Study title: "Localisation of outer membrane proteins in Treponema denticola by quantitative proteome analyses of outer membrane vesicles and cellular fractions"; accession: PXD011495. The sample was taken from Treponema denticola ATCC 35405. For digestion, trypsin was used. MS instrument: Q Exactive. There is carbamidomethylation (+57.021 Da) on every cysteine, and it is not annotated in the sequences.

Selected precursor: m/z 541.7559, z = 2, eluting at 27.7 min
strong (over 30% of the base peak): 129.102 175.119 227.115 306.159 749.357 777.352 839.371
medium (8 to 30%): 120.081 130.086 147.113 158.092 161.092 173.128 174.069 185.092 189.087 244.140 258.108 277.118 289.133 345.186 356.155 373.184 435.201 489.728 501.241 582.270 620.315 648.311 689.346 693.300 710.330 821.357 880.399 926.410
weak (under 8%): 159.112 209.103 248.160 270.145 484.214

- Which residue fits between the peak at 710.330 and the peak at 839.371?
  The peaks are 129.041 apart, matching glutamate (E) with residue mass 129.043.

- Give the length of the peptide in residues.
  Number of residues: 8.

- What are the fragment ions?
  y1 at 175.119; y2 at 306.159; y3 at 435.201; y4 at 582.270; y5 at 710.330; y6 at 839.371; b2 at 244.140; b3 at 373.184; b4 at 501.241; b5 at 648.311; b6 at 777.352; y1-NH3 at 158.092; y2-NH3 at 289.133; y5-NH3 at 693.300; y6-H2O at 821.357; y7-NH3(2+) at 489.728; b2-NH3 at 227.115; b3-NH3 at 356.155; b4-NH3 at 484.214; a3 at 345.186; a5 at 620.315; a6 at 749.357; int. EQ at 258.108; int. FE at 277.118; imm(F) at 120.081

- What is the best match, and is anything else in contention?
  SREQFEMR (0.99)

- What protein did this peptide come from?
  Small ribosomal subunit protein uS10 (rpsJ, Q73PN2), residues 61 to 68.

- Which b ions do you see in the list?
  b2, b3, b4, b5 and b6.

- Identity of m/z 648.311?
  The peak at m/z 648.311 is the ion b5, which here means the first 5 residues (SREQF), charge 1+.

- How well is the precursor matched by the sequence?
  -0.2 ppm, based on a calculated m/z of 541.7560.